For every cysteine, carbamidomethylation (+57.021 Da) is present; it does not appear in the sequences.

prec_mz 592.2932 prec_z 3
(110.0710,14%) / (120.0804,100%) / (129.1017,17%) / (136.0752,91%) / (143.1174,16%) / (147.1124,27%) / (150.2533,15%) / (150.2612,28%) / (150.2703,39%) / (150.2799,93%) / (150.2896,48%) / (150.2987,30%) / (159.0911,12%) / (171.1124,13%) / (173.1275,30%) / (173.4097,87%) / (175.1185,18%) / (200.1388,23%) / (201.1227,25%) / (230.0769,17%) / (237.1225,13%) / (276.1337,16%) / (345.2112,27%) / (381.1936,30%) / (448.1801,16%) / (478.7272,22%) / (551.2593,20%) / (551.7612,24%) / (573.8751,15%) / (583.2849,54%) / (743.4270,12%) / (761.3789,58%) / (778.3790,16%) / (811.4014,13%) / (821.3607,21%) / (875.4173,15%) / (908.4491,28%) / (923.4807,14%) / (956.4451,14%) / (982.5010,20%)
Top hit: DNFALIPEGTNGIEER, probability 90%
Modifications: none | Theoretical neutral mass: 1773.8533 Da | Error: +2.5 ppm | Bond coverage: 5 of 15 | Source protein: Dihydropyrimidinase-related protein 4 (DPYSL4, O14531) | Residues: 346-361 | Neutral mass: 1773.858 Da | Residues the ladder does not order: D1-N2, F3-A4, P7-E8, G9-E15
Ion assignments:
120.08 → immonium F
175.12 → y1
230.08 → b2
448.18 → b4
551.26 → y10^2
551.76 → y10^2 isotope
875.42 → y8

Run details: The sample was taken from Homo sapiens. Digested with trypsin. Fragmentation: HCD; instrument: Orbitrap Fusion.